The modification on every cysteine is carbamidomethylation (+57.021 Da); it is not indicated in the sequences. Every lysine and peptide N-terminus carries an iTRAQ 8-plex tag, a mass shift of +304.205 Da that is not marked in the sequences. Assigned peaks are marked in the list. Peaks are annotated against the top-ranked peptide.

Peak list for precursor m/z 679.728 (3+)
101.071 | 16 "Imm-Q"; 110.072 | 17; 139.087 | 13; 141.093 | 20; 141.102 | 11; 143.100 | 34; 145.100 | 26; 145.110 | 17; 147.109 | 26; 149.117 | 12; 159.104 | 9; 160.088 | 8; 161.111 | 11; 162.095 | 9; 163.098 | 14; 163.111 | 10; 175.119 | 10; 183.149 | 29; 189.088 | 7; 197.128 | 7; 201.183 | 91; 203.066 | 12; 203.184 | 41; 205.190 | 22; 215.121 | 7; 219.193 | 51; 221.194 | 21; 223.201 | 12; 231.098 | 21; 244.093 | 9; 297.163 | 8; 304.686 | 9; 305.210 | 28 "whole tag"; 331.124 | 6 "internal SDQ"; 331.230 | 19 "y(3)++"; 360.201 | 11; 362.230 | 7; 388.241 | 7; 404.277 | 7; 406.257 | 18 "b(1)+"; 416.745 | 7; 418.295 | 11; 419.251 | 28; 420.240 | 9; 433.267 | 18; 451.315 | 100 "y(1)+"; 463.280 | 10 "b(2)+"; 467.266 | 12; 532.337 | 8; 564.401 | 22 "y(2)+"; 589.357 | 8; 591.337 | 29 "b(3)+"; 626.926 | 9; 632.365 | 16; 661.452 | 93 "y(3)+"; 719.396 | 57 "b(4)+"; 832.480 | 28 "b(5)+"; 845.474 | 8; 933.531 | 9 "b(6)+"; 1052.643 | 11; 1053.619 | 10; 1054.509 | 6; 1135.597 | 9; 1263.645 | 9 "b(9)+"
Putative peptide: TGQQLTSDQLPIK
Conf.: secure
Calculated mass: 2036.1727 Da | Matched intensity: 36% | Cleavages seen: 10 of 12 | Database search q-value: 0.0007 | Source protein: Target of Nesh-SH3 (ABI3BP, Q7Z7G0) | Location: 1017-1029 | Taxon: Homo sapiens | Neutral mass: 2036.162 Da | Order taken from the database: S7-Q9

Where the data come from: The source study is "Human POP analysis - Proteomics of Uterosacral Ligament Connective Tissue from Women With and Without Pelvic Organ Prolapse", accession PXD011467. The sample was sourced from Homo sapiens. Conditions of this sample: material: uterosacral ligament connective tissue. The digesting enzyme was trypsin. Tandem mass spectra were obtained on Q Exactive.